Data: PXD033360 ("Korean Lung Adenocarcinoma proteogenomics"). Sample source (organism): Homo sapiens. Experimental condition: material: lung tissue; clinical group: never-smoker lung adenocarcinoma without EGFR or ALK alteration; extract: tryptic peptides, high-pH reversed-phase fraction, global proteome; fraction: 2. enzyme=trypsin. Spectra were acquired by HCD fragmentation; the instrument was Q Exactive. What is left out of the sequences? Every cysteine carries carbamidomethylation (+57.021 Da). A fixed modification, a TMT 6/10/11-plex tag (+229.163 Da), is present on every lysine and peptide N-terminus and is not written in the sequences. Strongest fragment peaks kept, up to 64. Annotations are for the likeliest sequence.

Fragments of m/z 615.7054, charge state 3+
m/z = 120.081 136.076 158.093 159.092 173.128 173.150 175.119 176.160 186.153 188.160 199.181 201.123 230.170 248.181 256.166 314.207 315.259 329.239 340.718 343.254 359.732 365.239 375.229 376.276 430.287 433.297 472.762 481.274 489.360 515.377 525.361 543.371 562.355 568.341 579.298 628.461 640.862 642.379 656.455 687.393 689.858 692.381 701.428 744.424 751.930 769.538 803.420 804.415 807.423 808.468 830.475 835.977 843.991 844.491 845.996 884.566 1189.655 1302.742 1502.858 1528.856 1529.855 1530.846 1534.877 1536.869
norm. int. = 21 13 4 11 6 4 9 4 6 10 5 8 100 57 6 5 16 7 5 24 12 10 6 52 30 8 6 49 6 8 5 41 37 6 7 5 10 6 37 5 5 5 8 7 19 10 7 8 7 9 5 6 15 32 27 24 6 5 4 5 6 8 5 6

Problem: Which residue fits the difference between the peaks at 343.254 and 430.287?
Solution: A gap of 87.033 fits serine (S), residue mass 87.032.

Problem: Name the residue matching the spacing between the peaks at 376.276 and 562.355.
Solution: Delta = 186.079; match: tryptophan (W) (residue mass 186.079).

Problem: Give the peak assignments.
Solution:
| m/z | ion |
|---|---|
| 376.276 | y1+ +K |
| 562.355 | y2+ +W |
| 359.732 | y3++ +R |
| 481.274 | y5++ +NE |
| 1189.655 | y7+ +LD |
| 1302.742 | y8+ +L |
| 1502.858 | y10+ +SL |
| 751.930 | y10++ |
| 343.254 | b1+ +L |
| 430.287 | b2+ +S |
| 543.371 | b3+ +L |
| 656.455 | b4+ +L |
| 769.538 | b5+ +L |
| 884.566 | b6+ +D |
| 642.379 | b9++ +NER |
| 701.428 | y3-NH3+ |
| 830.475 | y4-NH3+ |
| 472.762 | y5-NH3++ |
| 525.361 | b3-H2O+ |
| 315.259 | a1+ |
| 515.377 | a3+ |
| 628.461 | a4+ |
| 173.128 | SL-CO internal |
| 201.123 | SL internal |
| 314.207 | SLL internal |
| 159.092 | imm. W |
| 230.170 | whole tag |

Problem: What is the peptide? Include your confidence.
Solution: LSLLLDNERWK, probability 99%

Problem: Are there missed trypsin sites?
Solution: missed=1; after R9.

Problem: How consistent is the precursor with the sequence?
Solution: With a calculated m/z of 615.7048, the error comes to +1.0 ppm.